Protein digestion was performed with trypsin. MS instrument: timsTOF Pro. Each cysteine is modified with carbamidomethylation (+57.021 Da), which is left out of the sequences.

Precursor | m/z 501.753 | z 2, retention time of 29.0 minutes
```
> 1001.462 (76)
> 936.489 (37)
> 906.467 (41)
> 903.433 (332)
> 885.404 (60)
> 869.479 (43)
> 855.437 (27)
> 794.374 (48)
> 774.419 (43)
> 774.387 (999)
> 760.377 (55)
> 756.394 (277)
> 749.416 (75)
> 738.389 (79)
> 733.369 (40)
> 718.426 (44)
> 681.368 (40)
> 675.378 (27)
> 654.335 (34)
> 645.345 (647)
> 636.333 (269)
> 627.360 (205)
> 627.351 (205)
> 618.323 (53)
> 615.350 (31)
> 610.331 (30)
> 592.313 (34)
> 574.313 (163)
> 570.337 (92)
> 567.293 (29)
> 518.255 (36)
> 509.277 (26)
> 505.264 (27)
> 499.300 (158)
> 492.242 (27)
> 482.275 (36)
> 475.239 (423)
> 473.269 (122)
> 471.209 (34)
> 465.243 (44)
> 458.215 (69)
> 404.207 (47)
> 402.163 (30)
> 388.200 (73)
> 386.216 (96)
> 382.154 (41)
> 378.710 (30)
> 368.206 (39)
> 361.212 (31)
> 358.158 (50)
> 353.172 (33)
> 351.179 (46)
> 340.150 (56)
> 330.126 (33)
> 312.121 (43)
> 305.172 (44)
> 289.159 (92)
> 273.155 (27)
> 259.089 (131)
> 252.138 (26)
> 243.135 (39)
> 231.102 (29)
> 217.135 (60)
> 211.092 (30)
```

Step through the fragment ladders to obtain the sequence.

The precursor ion at m/z 501.753 carries charge 2+, so its neutral mass is 1001.491 Da.

y ladder as read from the C-terminus, with water plus a proton (19.018) as the base:
y2 289.159: +270.141 = perhaps N + R (order unknown)
y3 475.239: +186.080 = W
y4 574.313: +99.074 = V
y5 645.345: +71.032 = A
y6 774.387: +129.042 = E
y7 903.433: +129.046 = E
From the end of the y ladder to the whole peptide (MH+): 99.07 = V

Result: VEEAVW(270.141 Da), incomplete where a mass is shown.

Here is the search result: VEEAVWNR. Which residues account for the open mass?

270.141 Da is NR, whose residues add up to 270.144.
The whole peptide comes to 1001.493 Da, against 1001.491 measured.

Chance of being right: 0.99
Fragment ions:
- y6, 774.387
- y5, 645.345
- y3, 475.239
- y7, 903.433
- y6-H2O, 756.394
- y4, 574.313
- y2, 289.159
- y3-NH3, 458.215
- y7-H2O, 885.404
- b3-H2O, 340.150
- b3, 358.158
- int(EEA), 330.126